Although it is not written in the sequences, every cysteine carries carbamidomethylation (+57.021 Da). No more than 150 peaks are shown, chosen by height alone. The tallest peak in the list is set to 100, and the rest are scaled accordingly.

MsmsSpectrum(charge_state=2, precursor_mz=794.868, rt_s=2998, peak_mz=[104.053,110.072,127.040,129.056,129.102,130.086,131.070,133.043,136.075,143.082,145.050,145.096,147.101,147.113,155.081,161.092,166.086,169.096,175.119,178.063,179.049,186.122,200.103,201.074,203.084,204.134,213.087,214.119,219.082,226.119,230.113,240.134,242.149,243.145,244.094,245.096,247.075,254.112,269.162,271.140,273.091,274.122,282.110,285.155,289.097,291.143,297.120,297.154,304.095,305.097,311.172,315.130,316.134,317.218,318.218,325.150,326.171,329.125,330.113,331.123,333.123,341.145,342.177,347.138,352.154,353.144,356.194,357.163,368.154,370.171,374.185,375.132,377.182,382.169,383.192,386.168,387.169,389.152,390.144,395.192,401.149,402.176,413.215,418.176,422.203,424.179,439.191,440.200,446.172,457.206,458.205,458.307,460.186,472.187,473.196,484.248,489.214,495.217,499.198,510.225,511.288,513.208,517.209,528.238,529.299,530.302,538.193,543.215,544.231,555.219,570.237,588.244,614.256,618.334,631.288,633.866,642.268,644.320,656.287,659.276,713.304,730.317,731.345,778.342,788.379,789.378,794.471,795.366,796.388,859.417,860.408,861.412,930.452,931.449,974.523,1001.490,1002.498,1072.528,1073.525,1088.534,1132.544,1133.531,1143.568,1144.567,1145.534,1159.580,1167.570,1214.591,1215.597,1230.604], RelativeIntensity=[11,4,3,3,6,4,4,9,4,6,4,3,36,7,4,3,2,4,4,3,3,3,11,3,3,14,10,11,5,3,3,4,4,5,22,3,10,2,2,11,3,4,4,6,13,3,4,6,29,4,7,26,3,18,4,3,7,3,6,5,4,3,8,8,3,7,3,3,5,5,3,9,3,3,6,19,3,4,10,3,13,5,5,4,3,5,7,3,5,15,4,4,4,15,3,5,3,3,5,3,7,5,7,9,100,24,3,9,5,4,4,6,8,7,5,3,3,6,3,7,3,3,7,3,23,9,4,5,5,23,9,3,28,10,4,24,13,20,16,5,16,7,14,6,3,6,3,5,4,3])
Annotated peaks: 147.113 [y1], 204.134 [y2], 317.218 [y3], 529.299 [y5], 644.320 [y6], 788.379 [y8], 859.417 [y9], 930.452 [y10], 1001.490 [y11], 1072.528 [y12], 1143.568 [y13], 1214.591 [y14], 247.075 [b2], 304.095 [b3], 375.132 [b4], 446.172 [b5], 517.209 [b6], 588.244 [b7], 659.276 [b8], 730.317 [b9], 129.102 [y1-H2O], 130.086 [y1-NH3], 186.122 [y2-H2O], 511.288 [y5-H2O], 499.198 [b6-H2O], 570.237 [b7-H2O], 219.082 [a2], 347.138 [a4], 418.176 [a5], 489.214 [a6], 631.288 [a8], 143.082 [internal AA], 200.103 [internal GAA], 213.087 [internal DP], 214.119 [internal AAA], 244.094 [internal DGA], 271.140 [internal GAAA], 285.155 [internal AAAA], 315.130 [internal DGAA], 326.171 [internal PDL], 331.123 [internal AGSD], 383.192 [internal PDLG], 104.053 [imm(M)], 245.096 [internal DGA isotope], 305.097 [b3 isotope], 316.134 [internal DGAA isotope], 318.218 [y3 isotope], 530.302 [y5 isotope], 789.378 [y8 isotope], 931.449 [y10 isotope], 1002.498 [y11 isotope], 1073.525 [y12 isotope], 1144.567 [y13 isotope], 1215.597 [y14 isotope]
Top candidate: MDGAAAAAAAGSDPDLGK (99%)
PTMs: none
Molecular formula: C64H105N19O26S
Calculated mass: 1587.7199 Da
Share of listed intensity explained: 56%
Backbone bonds with an ion: 14 of 17
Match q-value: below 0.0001
Precursor neutral mass: 1587.721 Da

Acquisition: The sample originates from Chlamydomonas reinhardtii. Conditions of this sample: strain: 21gr (CC-1690, mt+); genotype: wild type; material: cilia. Digestion protease: trypsin. Spectra from Q Exactive HF, fragmentation method HCD.